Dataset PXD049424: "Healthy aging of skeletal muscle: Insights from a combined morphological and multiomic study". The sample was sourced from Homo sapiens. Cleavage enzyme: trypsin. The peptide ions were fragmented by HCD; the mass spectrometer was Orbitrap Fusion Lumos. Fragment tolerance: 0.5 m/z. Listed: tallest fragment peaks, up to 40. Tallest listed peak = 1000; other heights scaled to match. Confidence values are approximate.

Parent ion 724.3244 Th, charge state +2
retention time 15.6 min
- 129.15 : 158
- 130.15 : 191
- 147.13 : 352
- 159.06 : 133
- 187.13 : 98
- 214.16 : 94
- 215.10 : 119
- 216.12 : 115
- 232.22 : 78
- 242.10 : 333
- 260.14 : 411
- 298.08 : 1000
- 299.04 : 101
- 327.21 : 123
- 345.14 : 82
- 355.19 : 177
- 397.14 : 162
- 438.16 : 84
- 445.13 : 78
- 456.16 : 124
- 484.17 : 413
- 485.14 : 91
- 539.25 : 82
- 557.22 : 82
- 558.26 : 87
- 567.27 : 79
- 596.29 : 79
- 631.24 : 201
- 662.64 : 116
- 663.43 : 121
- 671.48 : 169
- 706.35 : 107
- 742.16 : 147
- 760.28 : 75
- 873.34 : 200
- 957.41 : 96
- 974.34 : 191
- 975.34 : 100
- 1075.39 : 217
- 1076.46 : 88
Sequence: TGTLTTNQM(+15.99)SVC(+47.98)K
Assignment confidence: highly likely
Could also be: -
Formula: C55H98N16O25S2
Intensity explained: 74%
From protein: Sarcoplasmic/endoplasmic reticulum calcium ATPase 1 (ATP2A1, O14983)
Location: 353-365
Organism: Homo sapiens
Measured neutral mass: 1446.634 Da
Order not shown by the fragments: T1-G2, N7-Q8
Assigned peaks: [(129.15, "y1-H2O"), (130.15, "y1-NH3"), (147.13, "y1"), (159.06, "b2"), (232.22, "a3"), (242.10, "b3-H2O"), (260.14, "b3"), (298.08, "y2"), (345.14, "a4"), (355.19, "b4-H2O"), (397.14, "y3"), (456.16, "b5-H2O"), (484.17, "y4"), (485.14, "y4 13C"), (557.22, "b6-H2O"), (631.24, "y5"), (742.16, "y6-NH3"), (873.34, "y7"), (957.41, "y8-NH3"), (974.34, "y8"), (975.34, "y8 13C"), (1075.39, "y9"), (1076.46, "y9 13C")]